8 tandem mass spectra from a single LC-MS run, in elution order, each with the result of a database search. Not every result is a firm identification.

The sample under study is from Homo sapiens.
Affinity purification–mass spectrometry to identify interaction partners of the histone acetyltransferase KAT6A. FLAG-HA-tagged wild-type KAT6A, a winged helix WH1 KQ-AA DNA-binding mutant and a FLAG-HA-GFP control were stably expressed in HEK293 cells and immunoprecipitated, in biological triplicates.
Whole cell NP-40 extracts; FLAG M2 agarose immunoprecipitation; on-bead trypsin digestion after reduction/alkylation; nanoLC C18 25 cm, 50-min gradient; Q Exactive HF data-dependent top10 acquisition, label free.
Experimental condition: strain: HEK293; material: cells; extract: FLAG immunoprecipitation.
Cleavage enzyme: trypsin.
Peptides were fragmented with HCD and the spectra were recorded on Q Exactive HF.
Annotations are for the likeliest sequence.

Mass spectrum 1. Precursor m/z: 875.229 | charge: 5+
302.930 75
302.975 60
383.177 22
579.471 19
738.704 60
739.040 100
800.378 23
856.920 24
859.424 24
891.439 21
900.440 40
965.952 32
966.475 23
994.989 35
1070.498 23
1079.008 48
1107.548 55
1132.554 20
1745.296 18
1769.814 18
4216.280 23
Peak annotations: 739.040 y20^3+ iso1; 738.704 y20^3+; 1107.548 y20^2+; 1079.008 b20^2+; 900.440 b17^2+; 994.989 y18^2+; 859.424 y15^2+; 856.920 b16^2+; 966.475 y17^2+; 800.378 b15^2+; 1070.498 b20-NH3^2+; 891.439 b17-H2O^2+; 1132.554 y10
Rank 1: NIPNHKTSNHVGNGEISPMEPQGTLDITQQDTAKGDQLER at M+2
Confidence in the match: low
Close rivals: none in contention

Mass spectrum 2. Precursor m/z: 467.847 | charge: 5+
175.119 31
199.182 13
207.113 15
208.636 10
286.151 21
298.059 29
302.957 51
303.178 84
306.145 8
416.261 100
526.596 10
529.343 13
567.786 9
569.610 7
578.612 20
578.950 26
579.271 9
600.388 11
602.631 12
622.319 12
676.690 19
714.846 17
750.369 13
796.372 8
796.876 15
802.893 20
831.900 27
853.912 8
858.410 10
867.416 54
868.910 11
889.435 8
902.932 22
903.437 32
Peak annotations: 416.261 y3; 303.178 y2; 867.416 b15^2+; 903.437 b16^2+ iso1; 175.119 y1; 578.950 b15^3+ iso1; 902.932 b16^2+; 286.151 y2-NH3; 578.612 b15^3+; 802.893 b14^2+; 676.690 y17^3+; 529.343 y4; 600.388 y5; 208.636 y3^2+; 858.410 b15-H2O^2+; 306.145 b3
Rank 1: AAYFEKNHGTRESLEALLQR at M+2
Confidence in the match: fairly high
Close rivals: none in contention
PTMs: none | Elemental formula: C102H161N31O32 | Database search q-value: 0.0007 | Order not fixed by the main ion series: A1-Y3, F4-L14

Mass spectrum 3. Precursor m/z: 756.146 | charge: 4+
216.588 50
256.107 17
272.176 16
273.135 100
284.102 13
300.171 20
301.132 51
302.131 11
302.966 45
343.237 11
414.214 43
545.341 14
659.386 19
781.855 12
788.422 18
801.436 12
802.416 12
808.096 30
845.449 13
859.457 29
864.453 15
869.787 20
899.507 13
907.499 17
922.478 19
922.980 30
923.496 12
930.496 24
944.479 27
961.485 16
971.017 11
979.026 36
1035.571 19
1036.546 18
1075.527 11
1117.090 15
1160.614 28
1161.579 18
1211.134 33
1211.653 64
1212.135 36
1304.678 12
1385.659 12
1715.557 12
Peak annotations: 273.135 a2; 301.132 b2; 414.214 b3; 979.026 y18^2+; 1211.134 y22^2+; 922.980 y17^2+ iso1; 859.457 y8; 1160.614 y21^2+; 930.496 y9; 869.787 y23^3+; 300.171 internal WI; 1035.571 y19^2+; 922.478 y17^2+; 659.386 y6; 788.422 y7; 907.499 y24^3+; 272.176 internal WI-CO; 1117.090 b19^2+; 545.341 y5; 284.102 b2-NH3; 801.436 y15^2+
Rank 1: NWIWTSYIINQAKKENTAAENGLTVR at M+1
Confidence in the match: high
Close rivals: none in contention
PTMs: none | Elemental formula: C135H210N38O41 | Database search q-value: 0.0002 | Order not fixed by the main ion series: N1-W2, S6-Y7, N10-Q11, A12-T17, G22-R26

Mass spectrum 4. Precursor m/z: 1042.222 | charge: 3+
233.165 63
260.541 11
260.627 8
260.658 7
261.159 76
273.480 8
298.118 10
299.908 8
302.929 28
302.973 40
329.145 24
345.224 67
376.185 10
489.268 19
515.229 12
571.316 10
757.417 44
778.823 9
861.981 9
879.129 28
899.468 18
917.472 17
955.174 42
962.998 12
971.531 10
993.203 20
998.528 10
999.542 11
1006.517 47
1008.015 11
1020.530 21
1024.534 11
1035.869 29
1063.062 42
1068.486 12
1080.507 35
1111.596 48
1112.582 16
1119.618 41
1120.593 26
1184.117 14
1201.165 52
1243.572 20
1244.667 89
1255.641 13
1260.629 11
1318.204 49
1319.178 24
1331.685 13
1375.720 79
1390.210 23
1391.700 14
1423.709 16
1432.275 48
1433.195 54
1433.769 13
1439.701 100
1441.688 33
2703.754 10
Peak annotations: 1244.667 y23^2+; 1375.720 y25^2+; 261.159 b2; 345.224 y3; 233.165 a2; 1201.165 y22^2+; 1318.204 y24^2+; 1432.275 y26^2+; 1111.596 y10; 1006.517 y19^2+; 757.417 y7; 1063.062 y20^2+; 1119.618 y21^2+; 1035.869 parent-H2O^3+; 1390.210 b25^2+; 489.268 b4; 899.468 b15^2+; 917.472 y25^3+; 1112.582 b9; 1423.709 y26-NH3^2+; 1184.117 b21^2+; 1255.641 y12; 962.998 y18^2+; 376.185 internal IDF; 998.528 b18-NH3^2+
Rank 1: FLIDFSYLLSKREGQAGSPEKPLSDLGR at M+1
Confidence in the match: high
Close rivals: none in contention
PTMs: none | Elemental formula: C141H223N37O43 | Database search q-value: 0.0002 | Order not fixed by the main ion series: F1-L2, K11-Q15, G17-S18, P19-K21, P22-D25, L26-R28

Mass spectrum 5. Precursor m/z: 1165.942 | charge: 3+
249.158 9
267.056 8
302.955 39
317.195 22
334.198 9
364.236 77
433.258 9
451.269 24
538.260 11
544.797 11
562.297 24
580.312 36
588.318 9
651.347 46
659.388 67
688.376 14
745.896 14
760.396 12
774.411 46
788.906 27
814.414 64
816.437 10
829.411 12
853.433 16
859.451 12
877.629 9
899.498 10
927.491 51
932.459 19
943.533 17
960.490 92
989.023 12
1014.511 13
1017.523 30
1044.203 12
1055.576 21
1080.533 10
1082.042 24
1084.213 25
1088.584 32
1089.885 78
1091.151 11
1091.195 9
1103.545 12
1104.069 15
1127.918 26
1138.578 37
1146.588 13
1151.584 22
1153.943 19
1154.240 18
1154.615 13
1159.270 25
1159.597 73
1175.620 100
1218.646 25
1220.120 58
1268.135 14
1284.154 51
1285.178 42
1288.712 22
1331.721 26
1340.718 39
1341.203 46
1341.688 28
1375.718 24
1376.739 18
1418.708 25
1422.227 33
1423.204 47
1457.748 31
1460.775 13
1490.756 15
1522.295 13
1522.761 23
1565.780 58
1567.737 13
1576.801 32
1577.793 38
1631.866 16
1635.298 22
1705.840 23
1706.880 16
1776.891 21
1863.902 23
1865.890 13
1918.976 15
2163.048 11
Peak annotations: 1175.620 y10; 960.490 y8; 1089.885 y29^3+; 364.236 b3; 1159.597 parent-NH3^3+; 659.388 y6; 814.414 b7; 1220.120 y22^2+; 1565.780 y28^2+; 927.491 b8; 1284.154 y23^2+; 651.347 b6; 774.411 y7; 1340.718 y24^2+; 1577.793 y14 iso1; 1138.578 y21^2+; 580.312 b5; 1422.227 y25^2+; 1088.584 y9; 1576.801 y14; 1457.748 y26^2+; 1017.523 y19^2+; 788.906 y14^2+; 1331.721 b11; 1159.270 parent-H2O^3+; 1218.646 b10; 1375.718 y12; 1082.042 y20^2+; 562.297 b5-H2O; 451.269 b4; 1705.840 y15; 1863.902 y17; 1288.712 y11; 1151.584 b21-NH3^2+; 317.195 y3; 1776.891 y16; 1055.576 b9; 932.459 y17^2+; 853.433 y15^2+; 688.376 y12^2+; 1522.295 y27^2+; 1460.775 b12; 1103.545 b20^2+; 859.451 b15^2+; 989.023 y18^2+; 2163.048 y20; 544.797 y9^2+; 899.498 a8; 433.258 b4-H2O; 588.318 y10^2+
Rank 1: LLHSEAYLKYIEGLSAESNSISKWDQTLAAR at M+2
Confidence in the match: high
Close rivals: none in contention
PTMs: none | Elemental formula: C156H245N41O50 | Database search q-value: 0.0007 | Order not fixed by the main ion series: S18-N19, Q26-L28, A29-R31

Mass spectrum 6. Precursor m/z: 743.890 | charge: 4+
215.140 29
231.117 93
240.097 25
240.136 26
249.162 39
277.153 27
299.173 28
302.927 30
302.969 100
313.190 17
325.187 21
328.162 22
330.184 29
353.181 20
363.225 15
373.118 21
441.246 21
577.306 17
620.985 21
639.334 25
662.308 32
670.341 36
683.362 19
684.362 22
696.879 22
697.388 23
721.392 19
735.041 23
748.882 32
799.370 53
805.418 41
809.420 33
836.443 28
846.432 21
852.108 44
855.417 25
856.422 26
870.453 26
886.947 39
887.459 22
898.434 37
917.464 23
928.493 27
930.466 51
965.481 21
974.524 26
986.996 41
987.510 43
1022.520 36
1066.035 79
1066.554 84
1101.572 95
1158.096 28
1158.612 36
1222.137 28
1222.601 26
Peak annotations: 1101.572 y20^2+; 231.117 b2; 1066.035 y19^2+; 799.370 y7; 930.466 y16^2+; 805.418 y14^2+; 986.996 y17^2+; 886.947 y15^2+; 249.162 internal YL-CO; 898.434 y8; 1022.520 y18^2+; 662.308 y6; 748.882 y13^2+; 330.184 b3; 1222.137 y22^2+; 1158.096 y21^2+; 299.173 internal VAQ; 928.493 b9; 277.153 internal YL; 639.334 b6-H2O; 684.362 y12^2+; 328.162 internal AQQ; 441.246 internal AQQL; 313.190 internal QLA
Rank 1: MVVAQQLASALSYLENKNLVHGNVC(cam)GR at M+1
Confidence in the match: high
Close rivals: none in contention
PTMs: carbamidomethylation on C25 | Elemental formula: C127H211N39O39S2 | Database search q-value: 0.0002 | Order not fixed by the main ion series: M1-V2, A4-Q5, N16-L19, G22-R27

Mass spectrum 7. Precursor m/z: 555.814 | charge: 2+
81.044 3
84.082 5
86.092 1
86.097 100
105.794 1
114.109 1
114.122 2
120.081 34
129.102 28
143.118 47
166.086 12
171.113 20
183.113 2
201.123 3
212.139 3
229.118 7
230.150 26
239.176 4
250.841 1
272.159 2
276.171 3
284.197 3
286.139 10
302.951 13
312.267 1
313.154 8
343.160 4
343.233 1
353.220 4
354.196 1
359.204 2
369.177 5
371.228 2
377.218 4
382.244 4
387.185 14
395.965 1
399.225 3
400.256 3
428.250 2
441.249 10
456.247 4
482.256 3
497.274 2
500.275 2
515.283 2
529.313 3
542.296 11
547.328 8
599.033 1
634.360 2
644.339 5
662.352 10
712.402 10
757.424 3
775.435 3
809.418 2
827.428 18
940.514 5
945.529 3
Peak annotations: 86.097 immonium L/I; 143.118 a2; 120.081 immonium F; 230.150 internal TK; 171.113 b2; 827.428 y7; 387.185 internal DGLT; 166.086 y1; 542.296 y4; 286.139 internal IDG; 712.402 y6; 441.249 y3; 313.154 y2; 229.118 internal ID; 940.514 y8; 84.082 immonium K-NH3; 377.218 internal TKF; 456.247 b5; 201.123 internal ID-CO; 284.197 b3; 212.139 internal TK-H2O; 399.225 b4; 276.171 internal KF; 400.256 internal GLTK; 428.250 a5; 272.159 internal GLT; 809.418 y7-H2O; 371.228 a4; 343.233 internal LTK
Rank 1: GLIDGLTKFF
Confidence in the match: high
Close rivals: none in contention
PTMs: none | Elemental formula: C54H83N11O14 | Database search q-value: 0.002 | Order not fixed by the main ion series: G1-L2

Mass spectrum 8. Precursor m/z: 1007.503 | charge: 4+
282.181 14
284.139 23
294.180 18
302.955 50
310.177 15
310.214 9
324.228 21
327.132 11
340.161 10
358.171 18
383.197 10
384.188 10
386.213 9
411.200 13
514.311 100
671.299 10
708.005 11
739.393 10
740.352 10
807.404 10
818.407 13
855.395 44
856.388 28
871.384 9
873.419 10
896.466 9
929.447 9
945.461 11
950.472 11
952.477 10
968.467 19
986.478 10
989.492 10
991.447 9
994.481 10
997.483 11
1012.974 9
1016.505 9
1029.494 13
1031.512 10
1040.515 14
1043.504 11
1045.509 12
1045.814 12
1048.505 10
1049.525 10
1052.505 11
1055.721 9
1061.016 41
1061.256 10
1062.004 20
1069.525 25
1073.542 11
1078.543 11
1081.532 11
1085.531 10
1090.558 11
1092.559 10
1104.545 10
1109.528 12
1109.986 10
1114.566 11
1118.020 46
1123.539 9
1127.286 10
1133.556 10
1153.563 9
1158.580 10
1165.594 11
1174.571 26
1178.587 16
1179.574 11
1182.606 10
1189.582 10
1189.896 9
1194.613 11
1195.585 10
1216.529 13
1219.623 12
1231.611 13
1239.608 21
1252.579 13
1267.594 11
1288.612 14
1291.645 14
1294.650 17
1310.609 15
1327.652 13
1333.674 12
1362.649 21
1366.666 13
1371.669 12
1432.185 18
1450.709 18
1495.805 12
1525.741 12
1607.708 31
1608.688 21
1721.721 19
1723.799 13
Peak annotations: 514.311 y4; 1118.020 y19^2+; 1061.016 y18^2+; 1174.571 y20^2+; 1288.612 y22^2+; 282.181 b3-H2O; 818.407 y13^2+; 1109.528 y19-NH3^2+; 1052.505 y18-NH3^2+; 873.419 y7-H2O; 384.188 y9^3+
Rank 1: VSLLEIYNEELFDLLNPSSDVSERLQMFDDPRNK at M+1
Confidence in the match: low
Close rivals: none in contention